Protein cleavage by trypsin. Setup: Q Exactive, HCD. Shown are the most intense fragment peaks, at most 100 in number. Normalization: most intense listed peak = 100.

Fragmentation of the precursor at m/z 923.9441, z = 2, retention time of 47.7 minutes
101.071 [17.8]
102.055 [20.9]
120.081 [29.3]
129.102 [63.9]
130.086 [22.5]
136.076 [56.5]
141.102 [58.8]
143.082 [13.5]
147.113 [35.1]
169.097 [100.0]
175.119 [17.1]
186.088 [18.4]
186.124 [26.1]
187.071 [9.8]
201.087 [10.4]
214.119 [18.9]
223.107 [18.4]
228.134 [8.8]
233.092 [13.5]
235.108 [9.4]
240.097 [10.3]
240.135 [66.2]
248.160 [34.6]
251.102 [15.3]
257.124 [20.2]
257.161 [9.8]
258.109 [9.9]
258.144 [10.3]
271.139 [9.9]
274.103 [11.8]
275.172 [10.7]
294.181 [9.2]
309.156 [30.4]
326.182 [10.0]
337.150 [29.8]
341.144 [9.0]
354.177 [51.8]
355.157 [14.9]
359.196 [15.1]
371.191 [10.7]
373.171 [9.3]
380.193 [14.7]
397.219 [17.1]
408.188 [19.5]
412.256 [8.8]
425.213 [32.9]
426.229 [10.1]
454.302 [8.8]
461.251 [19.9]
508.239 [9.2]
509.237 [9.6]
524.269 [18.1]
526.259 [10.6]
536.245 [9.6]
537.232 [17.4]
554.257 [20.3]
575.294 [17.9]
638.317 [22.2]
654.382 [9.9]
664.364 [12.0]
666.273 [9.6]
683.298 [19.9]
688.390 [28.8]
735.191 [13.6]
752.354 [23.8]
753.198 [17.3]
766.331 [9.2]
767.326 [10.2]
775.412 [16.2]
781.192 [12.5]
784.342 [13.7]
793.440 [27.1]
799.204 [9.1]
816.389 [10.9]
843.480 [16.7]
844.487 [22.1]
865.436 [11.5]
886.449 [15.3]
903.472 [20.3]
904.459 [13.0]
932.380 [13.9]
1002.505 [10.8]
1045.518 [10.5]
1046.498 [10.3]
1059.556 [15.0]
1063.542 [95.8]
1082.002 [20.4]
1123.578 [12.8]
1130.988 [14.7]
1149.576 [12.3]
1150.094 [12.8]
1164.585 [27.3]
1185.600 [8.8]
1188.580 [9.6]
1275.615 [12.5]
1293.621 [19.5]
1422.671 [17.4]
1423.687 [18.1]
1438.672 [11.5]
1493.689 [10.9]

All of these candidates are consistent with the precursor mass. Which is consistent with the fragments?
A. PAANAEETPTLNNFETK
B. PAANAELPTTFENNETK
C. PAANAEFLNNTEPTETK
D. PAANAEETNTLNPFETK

It's A: PAANAEETPTLNNFETK. Matching the b and y ions to the spectrum gives 18 for A, 11 for B, 11 for C and 15 for D.

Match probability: 99%
Fragment annotation: 169.10 b2 | 1063.54 y9 | 240.14 b3 | 129.10 y1-H2O | 141.10 a2 | 354.18 b4 | 147.11 y1 | 248.16 y2 | 425.21 b5 | 337.15 b4-NH3 | 120.08 Imm-F | 1164.59 y10 | 752.35 y6 | 130.09 y1-NH3 | 638.32 y5 | 102.06 Imm-E | 554.26 b6 | 257.12 internal AAN | 683.30 b7 | 408.19 b5-NH3 | 1293.62 y11 | 186.09 internal AN | 524.27 y4 | 1423.69 y12 iso1 | 1422.67 y12 | 537.23 b6-NH3 | 397.22 a5 | 359.20 y3-H2O | 784.34 b8 | 143.08 internal AA | 1275.62 y11-H2O | 865.44 y7 | 1493.69 y13 | 526.26 a6 | 1045.52 y9-H2O | 201.09 internal AE | 1046.50 y9-NH3 | 767.33 b8-NH3 | 326.18 a4 | 666.27 b7-NH3 | 536.25 b6-H2O | 766.33 b8-H2O | 228.13 internal LN